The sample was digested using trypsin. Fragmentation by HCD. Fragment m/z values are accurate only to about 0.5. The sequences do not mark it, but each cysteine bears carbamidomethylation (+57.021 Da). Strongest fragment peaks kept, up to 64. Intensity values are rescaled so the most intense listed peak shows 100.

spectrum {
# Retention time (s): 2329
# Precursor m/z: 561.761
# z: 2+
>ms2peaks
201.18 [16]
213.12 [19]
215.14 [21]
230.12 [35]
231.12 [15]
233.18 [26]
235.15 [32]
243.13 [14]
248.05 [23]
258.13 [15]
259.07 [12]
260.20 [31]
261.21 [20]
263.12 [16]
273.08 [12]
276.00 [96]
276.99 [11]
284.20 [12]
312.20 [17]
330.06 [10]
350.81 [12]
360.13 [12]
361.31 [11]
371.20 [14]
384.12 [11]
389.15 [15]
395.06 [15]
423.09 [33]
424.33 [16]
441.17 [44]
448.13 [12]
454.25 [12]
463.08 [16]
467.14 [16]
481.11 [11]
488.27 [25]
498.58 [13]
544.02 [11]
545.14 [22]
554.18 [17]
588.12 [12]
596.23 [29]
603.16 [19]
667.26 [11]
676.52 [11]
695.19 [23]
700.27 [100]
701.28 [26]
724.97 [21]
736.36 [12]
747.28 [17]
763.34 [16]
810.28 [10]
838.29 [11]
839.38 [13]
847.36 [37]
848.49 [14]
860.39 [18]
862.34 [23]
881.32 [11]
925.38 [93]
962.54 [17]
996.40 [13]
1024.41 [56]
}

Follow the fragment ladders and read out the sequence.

The precursor appears at m/z 561.761 with charge 2+; its neutral mass is 1121.507 Da.

y series (read from the C-terminus; start 19.018, water plus a proton):
y2 260.20: +241.18 = possibly K/Q + L/I (order not shown)
y3 389.15: +128.95 = E
y4 488.27: +99.12 = V
y5 603.16: +114.89 = D
y6 700.27: +97.11 = P
y7 847.36: +147.09 = F
y8 962.54: +115.18 = D
Remainder from the last y ion to MH+: 159.97 = C(+57.02)

b fragments, read from the N-terminus, starting with one proton (1.007):
b2 276.00: +274.99 = possibly C(+57.02) + D, or F + K/Q, or K/Q + M(+15.99) (order not shown)
b3 423.09: +147.09 = F

Sequence with mass gaps: CDFPDVE[241.18].

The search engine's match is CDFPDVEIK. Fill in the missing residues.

IK weighs 241.179, for the gap of 241.18.
Its calculated mass is 1121.506 Da, and the precursor gives 1121.507.

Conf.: confident
Peaks accounted for:
y6 700.27
b2 276.00
y7 847.36
b3 423.09
y2 260.20
y6 isotope 701.28
y4 488.27
a2 248.05
y5 603.16
y8 962.54
a3 395.06
y3 389.15
y2-17 243.13
y7 isotope 848.49
y3-18 371.20
y6^2 350.81